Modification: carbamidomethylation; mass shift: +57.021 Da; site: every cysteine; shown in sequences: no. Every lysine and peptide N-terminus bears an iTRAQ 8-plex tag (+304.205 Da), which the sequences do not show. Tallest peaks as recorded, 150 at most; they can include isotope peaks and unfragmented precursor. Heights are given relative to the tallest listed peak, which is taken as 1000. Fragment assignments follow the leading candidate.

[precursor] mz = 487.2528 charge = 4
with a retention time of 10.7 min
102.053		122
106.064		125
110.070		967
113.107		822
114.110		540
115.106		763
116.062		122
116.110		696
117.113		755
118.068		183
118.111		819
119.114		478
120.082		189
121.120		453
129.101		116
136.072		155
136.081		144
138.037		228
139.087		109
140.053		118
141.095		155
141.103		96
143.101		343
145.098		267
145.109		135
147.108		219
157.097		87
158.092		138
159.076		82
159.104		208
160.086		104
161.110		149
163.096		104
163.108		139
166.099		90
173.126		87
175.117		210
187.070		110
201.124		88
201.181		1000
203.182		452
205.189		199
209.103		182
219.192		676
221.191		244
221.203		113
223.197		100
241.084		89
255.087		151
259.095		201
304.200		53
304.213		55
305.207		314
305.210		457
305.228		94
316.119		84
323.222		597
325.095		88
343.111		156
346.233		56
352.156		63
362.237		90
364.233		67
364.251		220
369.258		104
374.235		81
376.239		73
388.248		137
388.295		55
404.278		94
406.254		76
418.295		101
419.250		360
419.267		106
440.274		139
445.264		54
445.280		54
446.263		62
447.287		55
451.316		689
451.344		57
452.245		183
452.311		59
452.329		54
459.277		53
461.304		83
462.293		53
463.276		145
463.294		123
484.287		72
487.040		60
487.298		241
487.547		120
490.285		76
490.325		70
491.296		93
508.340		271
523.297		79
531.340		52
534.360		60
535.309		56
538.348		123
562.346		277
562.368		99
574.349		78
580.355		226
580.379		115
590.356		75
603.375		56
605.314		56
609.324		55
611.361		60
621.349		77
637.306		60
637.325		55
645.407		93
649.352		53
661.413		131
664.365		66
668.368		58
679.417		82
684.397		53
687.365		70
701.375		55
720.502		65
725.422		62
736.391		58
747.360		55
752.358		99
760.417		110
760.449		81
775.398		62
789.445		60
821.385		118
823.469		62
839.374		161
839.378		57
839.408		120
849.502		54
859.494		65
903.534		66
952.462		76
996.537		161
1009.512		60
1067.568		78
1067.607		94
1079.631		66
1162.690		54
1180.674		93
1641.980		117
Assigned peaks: [(451.316, "y1"), (580.355, "y2"), (679.417, "y3"), (452.245, "b1"), (637.325, "b3"), (752.358, "b4"), (839.374, "b5"), (952.462, "b6"), (562.346, "y2-H2O"), (661.413, "y3-H2O"), (821.385, "b5-H2O"), (609.324, "a3"), (102.053, "Imm-E"), (305.210, "intact tag"), (113.107, "tag reporter"), (114.110, "tag reporter"), (115.106, "tag reporter"), (116.110, "tag reporter"), (117.113, "tag reporter"), (118.111, "tag reporter"), (119.114, "tag reporter"), (121.120, "tag reporter")]
Proposed peptides:
#1 M[Oxidation]ANDSIGEEVEK, probability 90%
Elemental formula: C67[13C]14H136N20[15N]2O30S
Precursor error: -5.3 ppm
Intensity explained: 32%
Cleavages seen: 8 of 11
Neutral mass: 1944.982 Da
Residues the ladder does not order: A2-N3, G7-E9

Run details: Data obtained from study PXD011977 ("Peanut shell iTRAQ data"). Sample origin: Arachis hypogaea. Sample details: run type: fraction series; material: shell; extract: high-pH reversed-phase peptide fraction; itraq channels: mixed treatment conditions. Digestion was done with trypsin. The experiment used TripleTOF 5600 as its mass spectrometer.